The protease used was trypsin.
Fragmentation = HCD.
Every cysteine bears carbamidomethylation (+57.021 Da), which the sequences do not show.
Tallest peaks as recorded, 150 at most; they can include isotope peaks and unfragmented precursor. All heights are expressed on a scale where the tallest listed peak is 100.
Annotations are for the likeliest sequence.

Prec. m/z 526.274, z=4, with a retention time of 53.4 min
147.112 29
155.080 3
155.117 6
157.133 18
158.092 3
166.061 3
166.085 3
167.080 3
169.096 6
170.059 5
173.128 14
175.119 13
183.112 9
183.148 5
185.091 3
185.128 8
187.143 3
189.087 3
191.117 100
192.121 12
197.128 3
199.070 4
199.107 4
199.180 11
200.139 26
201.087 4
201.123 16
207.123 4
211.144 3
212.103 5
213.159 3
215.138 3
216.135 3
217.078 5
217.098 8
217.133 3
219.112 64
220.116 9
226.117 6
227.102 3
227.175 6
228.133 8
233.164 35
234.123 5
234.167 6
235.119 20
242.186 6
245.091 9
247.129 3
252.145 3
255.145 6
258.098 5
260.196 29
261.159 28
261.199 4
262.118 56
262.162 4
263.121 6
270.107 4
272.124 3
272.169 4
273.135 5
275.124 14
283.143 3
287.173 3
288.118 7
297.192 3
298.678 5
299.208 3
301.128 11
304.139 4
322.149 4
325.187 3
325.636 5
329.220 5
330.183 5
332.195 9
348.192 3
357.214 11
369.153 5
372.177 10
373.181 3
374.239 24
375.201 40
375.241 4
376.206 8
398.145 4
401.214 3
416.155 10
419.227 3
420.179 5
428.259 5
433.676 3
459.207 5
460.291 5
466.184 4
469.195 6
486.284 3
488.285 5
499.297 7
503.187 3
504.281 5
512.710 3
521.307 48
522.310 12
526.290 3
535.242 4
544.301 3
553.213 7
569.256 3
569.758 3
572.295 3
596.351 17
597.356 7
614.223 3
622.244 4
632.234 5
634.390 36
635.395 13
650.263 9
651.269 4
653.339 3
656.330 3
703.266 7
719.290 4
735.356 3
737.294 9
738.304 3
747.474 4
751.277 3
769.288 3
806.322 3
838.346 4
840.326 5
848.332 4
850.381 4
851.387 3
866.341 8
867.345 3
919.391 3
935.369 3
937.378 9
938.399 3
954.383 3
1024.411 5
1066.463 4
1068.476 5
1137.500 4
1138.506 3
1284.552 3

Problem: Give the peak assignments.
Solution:
ion	m/z
y1	147.112
y2	260.196
y3	374.239
y4	521.307
y4^2	261.159
y5	634.390
y6	747.474
b2	219.112
b3	332.195
b4	419.227
b6	653.339
b11	1284.552
y2-H2O	242.186
y3-NH3	357.214
y4-NH3	504.281
b4-H2O	401.214
b10-H2O	1137.500
b10-H2O^2	569.256
a2	191.117
int. SEA-H2O	270.107
int. SEA	288.118
int. SPH-H2O	304.139
int. SPH	322.149
int. FLS-H2O	330.183
int. FLS	348.192
int. PHH	372.177
int. LFN	375.201
int. HYD	416.155
int. SPHH	459.207
int. ILFN	488.285
int. HYDS	503.187
int. PHHY	535.242
int. HHYD	553.213
int. PHHYD	650.263
int. PHHYDS	737.294
a2 13C	192.121
b2 13C	220.116
y2 13C	261.199
int. PHH 13C	373.181
y3 13C	375.241
int. LFN 13C	376.206
y4 13C	522.310
b10-H2O^2 13C	569.758
y5 13C	635.395
int. PHHYD 13C	651.269
int. PHHYDS 13C	738.304
b10-H2O 13C	1138.506

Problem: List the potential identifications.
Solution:
1. AFLSPHHYDSEAILFNIK (0.99)